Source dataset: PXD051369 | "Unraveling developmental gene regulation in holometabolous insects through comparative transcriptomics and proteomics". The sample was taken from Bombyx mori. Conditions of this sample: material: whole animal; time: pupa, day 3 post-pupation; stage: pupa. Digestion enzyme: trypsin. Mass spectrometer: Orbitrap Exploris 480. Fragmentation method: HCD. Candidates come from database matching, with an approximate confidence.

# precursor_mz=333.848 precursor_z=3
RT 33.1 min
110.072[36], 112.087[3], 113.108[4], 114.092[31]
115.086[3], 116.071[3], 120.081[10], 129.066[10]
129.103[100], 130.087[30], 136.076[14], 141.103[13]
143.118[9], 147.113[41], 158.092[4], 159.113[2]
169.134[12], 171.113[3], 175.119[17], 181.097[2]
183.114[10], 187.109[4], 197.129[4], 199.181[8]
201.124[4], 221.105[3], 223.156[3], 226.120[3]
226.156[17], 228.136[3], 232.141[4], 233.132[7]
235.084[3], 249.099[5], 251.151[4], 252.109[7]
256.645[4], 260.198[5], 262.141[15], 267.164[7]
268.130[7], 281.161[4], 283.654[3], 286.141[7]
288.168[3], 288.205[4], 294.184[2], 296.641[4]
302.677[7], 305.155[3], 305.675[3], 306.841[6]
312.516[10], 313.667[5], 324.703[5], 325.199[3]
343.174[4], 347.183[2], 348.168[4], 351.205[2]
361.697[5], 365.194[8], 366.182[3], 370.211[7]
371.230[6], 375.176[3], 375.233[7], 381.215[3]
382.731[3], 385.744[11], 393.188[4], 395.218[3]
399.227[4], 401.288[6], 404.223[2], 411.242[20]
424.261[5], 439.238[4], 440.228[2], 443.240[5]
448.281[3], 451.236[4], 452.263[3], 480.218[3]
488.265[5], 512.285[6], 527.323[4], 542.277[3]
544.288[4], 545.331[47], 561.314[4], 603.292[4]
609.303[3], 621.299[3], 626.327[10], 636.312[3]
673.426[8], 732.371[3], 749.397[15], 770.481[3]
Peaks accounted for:
y1: 147.113
y2: 262.141
y4: 512.285
y4++: 256.645
y5: 626.327
y5++: 313.667
y6++: 370.211
y1-H2O: 129.103
y1-NH3: 130.087
y5-NH3: 609.303
y5-NH3++: 305.155
y6-NH3++: 361.697
b2-CH4SO: 197.129
b5-CH4SO: 561.314
a2: 233.132
prec-CH4SO+++: 312.516
int INH: 365.194
int NHID: 480.218
H immonium: 110.072
Best candidate: M(ox)IINHIDK [high]
Modified residues: oxidation on M1
Molecular formula: C43H74N12O13S
Calculated mass: 998.5219 Da
Explained intensity: 37%
Bond coverage: 5 of 7
Observed mass: 998.522 Da